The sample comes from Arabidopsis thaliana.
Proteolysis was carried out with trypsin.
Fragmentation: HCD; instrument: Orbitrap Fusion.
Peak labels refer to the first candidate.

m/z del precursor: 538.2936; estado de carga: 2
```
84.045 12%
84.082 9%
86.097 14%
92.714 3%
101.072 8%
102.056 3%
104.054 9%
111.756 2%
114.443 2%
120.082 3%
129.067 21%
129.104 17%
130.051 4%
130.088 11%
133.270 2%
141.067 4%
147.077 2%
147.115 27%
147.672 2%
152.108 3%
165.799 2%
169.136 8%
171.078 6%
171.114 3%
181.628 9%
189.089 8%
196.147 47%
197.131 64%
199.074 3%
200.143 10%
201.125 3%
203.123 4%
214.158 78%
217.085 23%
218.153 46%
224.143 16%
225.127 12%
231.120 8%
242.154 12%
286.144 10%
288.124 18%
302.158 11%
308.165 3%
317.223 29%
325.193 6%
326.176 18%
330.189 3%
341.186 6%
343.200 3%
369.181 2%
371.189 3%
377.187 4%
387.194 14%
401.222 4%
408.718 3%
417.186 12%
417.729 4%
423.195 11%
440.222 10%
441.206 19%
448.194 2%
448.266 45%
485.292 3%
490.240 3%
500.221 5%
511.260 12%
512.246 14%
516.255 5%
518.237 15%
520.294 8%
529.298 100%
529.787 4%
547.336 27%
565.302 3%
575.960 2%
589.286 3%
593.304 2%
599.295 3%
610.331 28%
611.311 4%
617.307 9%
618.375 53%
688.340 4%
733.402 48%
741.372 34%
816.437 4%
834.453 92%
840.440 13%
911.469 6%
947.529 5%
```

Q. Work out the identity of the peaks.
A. 147.115 is y1+, 218.153 is y2+, 317.223 is y3+, 448.266 is y4+, 547.336 is y5+, 618.375 is y6+, 733.402 is y7+, 834.453 is y8+, 417.729 is y8++, 947.529 is y9+, 242.154 is b2+, 343.200 is b3+, 129.104 is y1-H2O+, 130.088 is y1-NH3+, 200.143 is y2-H2O+, 201.125 is y2-NH3+, 816.437 is y8-H2O+, 224.143 is b2-H2O+, 225.127 is b2-NH3+, 325.193 is b3-H2O+, 326.176 is b3-NH3+, 440.222 is b4-H2O+, 441.206 is b4-NH3+, 511.260 is b5-H2O+, 512.246 is b5-NH3+, 610.331 is b6-H2O+, 611.311 is b6-NH3+, 741.372 is b7-H2O+, 840.440 is b8-H2O+, 101.072 is a1+, 214.158 is a2+, 529.298 is precursor-H2O++, 529.787 is precursor-NH3++, 171.114 is int AV, 189.089 is int TD-CO, 199.074 is int TD-H2O, 203.123 is int VM-CO, 217.085 is int TD, 231.120 is int VM, 286.144 is int DAV, 288.124 is int TDA, 302.158 is int AVM, 330.189 is int VMV, 387.194 is int TDAV, 417.186 is int DAVM, 84.045 is imm. Q-NH3, 84.082 is imm. K-NH3, 86.097 is imm. L/I, 104.054 is imm. M

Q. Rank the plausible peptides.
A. QITDAVMVAK, 99%

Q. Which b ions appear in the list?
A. b2 and b3.

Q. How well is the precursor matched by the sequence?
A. The deviation from the calculated m/z of 538.2944 is -1.6 ppm.